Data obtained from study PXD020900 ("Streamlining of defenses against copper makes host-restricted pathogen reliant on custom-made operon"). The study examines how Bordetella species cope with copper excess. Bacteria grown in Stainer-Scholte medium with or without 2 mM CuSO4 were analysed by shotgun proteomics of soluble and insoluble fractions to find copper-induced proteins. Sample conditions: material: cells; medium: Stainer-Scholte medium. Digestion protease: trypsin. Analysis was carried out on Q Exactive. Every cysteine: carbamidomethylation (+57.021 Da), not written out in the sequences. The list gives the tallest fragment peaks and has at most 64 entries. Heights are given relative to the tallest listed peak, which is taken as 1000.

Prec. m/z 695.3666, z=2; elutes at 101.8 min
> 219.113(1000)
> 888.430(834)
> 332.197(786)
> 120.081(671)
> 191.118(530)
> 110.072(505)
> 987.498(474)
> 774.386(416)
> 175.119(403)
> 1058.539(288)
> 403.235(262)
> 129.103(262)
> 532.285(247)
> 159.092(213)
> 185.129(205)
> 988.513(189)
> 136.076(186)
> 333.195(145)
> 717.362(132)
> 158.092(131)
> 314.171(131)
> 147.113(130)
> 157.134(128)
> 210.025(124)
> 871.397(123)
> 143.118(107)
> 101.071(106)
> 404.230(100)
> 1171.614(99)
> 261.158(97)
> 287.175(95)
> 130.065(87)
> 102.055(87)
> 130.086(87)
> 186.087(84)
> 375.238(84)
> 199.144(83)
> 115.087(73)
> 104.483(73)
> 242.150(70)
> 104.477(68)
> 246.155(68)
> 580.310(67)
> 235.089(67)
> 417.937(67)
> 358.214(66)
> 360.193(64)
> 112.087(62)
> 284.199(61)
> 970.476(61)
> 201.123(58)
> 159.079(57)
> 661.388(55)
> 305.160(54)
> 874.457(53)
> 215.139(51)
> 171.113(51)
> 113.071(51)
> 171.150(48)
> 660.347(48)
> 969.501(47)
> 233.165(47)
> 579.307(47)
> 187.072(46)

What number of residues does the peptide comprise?
15 residues long.

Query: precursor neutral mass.
It comes to 1388.719 Da, via (m/z − 1.00728) × 2.

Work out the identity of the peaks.
101.071 [Imm-Q], 112.087 [Imm-R-NH3], 120.081 [Imm-F], 143.118 [AV-CO internal], 157.134 [LA-CO internal], 158.092 [y1-NH3], 171.113 [AV internal], 175.119 [y1], 185.129 [LA internal], 186.087 [GQ internal], 191.118 [a2], 219.113 [b2], 233.165 [FL-CO internal], 246.155 [y2], 261.158 [FL internal], 284.199 [LAV internal], 332.197 [b3], 375.238 [a4], 403.235 [b4], 404.230 [y4], 532.285 [y6], 660.347 [y7], 717.362 [y8], 774.386 [y9], 871.397 [y10-NH3], 888.430 [y10], 969.501 [y11-H2O], 970.476 [y11-NH3], 987.498 [y11], 1058.539 [y12], 1171.614 [y13]

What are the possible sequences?
AFLAVNGGQGAASAR (confidence 0.99)

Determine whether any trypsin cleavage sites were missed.
No.

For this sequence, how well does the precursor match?
The calculated m/z comes out at 695.3653, for an error of +1.9 ppm.